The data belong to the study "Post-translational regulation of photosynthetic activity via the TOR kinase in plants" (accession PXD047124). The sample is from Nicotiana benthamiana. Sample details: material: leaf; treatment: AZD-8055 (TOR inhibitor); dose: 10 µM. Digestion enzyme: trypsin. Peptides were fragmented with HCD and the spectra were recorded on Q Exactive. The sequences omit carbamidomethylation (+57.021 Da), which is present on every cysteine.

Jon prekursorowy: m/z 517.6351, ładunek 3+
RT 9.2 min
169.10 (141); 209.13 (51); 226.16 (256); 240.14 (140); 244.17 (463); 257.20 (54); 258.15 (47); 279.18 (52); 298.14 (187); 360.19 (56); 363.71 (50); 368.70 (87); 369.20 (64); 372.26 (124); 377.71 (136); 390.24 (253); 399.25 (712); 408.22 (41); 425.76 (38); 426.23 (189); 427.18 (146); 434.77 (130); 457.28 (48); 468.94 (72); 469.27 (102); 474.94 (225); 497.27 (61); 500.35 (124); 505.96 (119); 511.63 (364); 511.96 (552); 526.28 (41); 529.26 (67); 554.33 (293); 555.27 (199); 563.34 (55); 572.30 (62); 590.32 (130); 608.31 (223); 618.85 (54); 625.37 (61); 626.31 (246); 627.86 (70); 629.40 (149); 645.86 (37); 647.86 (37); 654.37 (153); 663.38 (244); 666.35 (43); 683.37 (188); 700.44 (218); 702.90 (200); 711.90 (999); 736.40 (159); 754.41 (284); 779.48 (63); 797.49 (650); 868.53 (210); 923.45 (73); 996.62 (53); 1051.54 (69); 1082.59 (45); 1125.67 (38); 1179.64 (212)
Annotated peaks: 244.17 is y2 +PK, 372.26 is y3 +K, 500.35 is y4 +K, 629.40 is y5 +E, 700.44 is y6 +A, 797.49 is y7 +P, 399.25 is y7^2+, 868.53 is y8 +A, 434.77 is y8^2+, 996.62 is y9 +K, 1125.67 is y10 +E, 563.34 is y10^2+, 627.86 is y11^2+ +E, 663.38 is y12^2+ +A, 711.90 is y13^2+ +P, 474.94 is y13^3+, 226.16 is b2 +KP, 426.23 is b4 +AE, 683.37 is b6 +EK, 754.41 is b7 +A, 377.71 is b7^2+, 1051.54 is b10 +PAE, 526.28 is b10^2+, 1179.64 is b11 +K, 590.32 is b11^2+, 654.37 is b12^2+ +K, 702.90 is b13^2+ +P, 779.48 is y7-H2O, 390.24 is y7-H2O^2+, 425.76 is y8-H2O^2+, 554.33 is y10-H2O^2+, 618.85 is y11-H2O^2+, 209.13 is b2-NH3, 279.18 is b3-H2O, 408.22 is b4-H2O, 666.35 is b6-NH3, 736.40 is b7-H2O, 368.70 is b7-H2O^2+, 369.20 is b7-NH3^2+, 511.63 is prec-H2O^3+, 511.96 is prec-NH3^3+, 169.10 is int(PA), 240.14 is int(APA), 257.20 is int(KK), 258.15 is int(EK), 298.14 is int(PAE), 427.18 is int(PAEE), 457.28 is int(AEKK), 626.31 is int(PAEEKA)
Sequences that fit:
1) KPAEEKAPAEKKPK - 99%
PTMs: none
Chemical formula: C69H119N19O21
Error: +0.4 ppm
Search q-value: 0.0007
From protein: Histone H2B (LOC104247392, A0A1U7YEY5)
Order taken from the database: none